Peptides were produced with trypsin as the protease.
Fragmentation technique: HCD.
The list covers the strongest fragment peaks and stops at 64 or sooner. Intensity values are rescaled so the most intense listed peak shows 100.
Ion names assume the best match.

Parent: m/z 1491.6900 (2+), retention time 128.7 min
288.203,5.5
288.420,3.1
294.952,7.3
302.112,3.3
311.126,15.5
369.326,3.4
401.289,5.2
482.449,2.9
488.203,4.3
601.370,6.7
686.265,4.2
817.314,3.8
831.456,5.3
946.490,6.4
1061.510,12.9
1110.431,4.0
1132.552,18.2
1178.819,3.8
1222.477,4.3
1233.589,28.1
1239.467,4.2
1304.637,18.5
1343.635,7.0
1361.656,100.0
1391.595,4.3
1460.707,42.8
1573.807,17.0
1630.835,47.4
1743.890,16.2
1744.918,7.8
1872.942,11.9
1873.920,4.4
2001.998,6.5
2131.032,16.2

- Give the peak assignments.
  y2 = 288.203, y3 = 401.289, y5 = 601.370, y7 = 831.456, y8 = 946.490, y9 = 1061.510, y10 = 1132.552, y11 = 1233.589, y12 = 1304.637, y13 = 1361.656, y14 = 1460.707, y15 = 1573.807, y16 = 1630.835, y17 = 1743.890, y18 = 1872.942, y19 = 2001.998, y20 = 2131.032, b10 = 1110.431, b11 = 1239.467, y13-H2O = 1343.635

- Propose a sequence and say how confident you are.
  NTSSETTMEEELGLVGATADDTEAELIR
Probability: 99%
Other possibilities: -